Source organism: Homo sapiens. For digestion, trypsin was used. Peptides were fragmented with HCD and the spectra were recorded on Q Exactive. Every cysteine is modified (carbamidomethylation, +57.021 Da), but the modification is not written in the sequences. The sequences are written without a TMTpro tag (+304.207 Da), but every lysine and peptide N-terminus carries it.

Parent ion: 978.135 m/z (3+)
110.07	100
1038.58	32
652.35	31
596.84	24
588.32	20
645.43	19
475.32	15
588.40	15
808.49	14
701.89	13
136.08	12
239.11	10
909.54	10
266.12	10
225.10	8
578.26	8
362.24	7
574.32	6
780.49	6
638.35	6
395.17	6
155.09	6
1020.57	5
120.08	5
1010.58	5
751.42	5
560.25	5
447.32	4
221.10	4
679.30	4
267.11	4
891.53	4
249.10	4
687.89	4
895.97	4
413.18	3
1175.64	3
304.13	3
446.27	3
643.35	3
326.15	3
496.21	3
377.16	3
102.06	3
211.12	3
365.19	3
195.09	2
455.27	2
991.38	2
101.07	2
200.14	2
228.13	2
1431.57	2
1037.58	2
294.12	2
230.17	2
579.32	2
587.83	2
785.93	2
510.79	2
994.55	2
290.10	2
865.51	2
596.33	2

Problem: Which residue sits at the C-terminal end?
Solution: F = phenylalanine.

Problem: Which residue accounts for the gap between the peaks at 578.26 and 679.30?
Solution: The residue mass of threonine (T) is 101.05, which matches the gap of 101.04.

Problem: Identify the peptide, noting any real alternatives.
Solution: GILGYTEHQVVSSDFNSDTHSSTF (99%)

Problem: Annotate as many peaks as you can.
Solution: y5 578.26, y6 679.30, y13 1431.57, b1 362.24, b2 475.32, b3 588.40, b4 645.43, b5 808.49, b6 909.54, b7 1038.58, b8 1175.64, b8(2+) 588.32, b9(2+) 652.35, b10(2+) 701.89, b11(2+) 751.42, b14(2+) 895.97, y5-H2O 560.25, b6-H2O 891.53, b7-H2O 1020.57, b8-H2O(2+) 579.32, b9-H2O(2+) 643.35, b12-H2O(2+) 785.93, a2 447.32, a5 780.49, a7 1010.58, QV-CO internal 200.14, TH-CO internal 211.12, TH-H2O internal 221.10, HS internal 225.10, QV internal 228.13, TH internal 239.11, EH-H2O internal 249.10, HQ internal 266.12, EH internal 267.11, SSD internal 290.10, THS internal 326.15, HQV internal 365.19, EHQ-H2O internal 377.16, EHQ internal 395.17, THSS internal 413.18, TEHQ internal 496.21, imm. Q 101.07, imm. E 102.06, imm. H 110.07, imm. F 120.08, imm. Y 136.08

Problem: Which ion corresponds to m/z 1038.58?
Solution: m/z 1038.58 is labelled b7, which refers to the first 7 residues (GILGYTE), charge 1+.